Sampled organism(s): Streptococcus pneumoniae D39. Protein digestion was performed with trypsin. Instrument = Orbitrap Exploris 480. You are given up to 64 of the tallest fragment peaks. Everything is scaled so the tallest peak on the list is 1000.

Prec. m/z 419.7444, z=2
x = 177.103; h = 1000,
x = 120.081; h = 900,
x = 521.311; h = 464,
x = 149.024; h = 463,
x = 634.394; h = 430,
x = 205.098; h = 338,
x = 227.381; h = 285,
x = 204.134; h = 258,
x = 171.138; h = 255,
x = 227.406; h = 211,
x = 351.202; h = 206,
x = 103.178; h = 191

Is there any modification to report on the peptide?
No, none to report.

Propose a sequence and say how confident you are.
GFLGLFGK (98%)

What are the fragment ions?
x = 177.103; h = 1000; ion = a(2),
x = 120.081; h = 900; ion = Imm-F,
x = 521.311; h = 464; ion = y(5),
x = 149.024; h = 463; ion = none,
x = 634.394; h = 430; ion = y(6),
x = 205.098; h = 338; ion = b(2),
x = 227.381; h = 285; ion = none,
x = 204.134; h = 258; ion = y(2),
x = 171.138; h = 255; ion = none,
x = 227.406; h = 211; ion = none,
x = 351.202; h = 206; ion = y(3),
x = 103.178; h = 191; ion = none

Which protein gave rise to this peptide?
RNA-binding protein KhpB (kphB, A0A0H2ZPS7), residues 38 to 45.

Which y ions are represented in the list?
y2, y3, y5 and y6.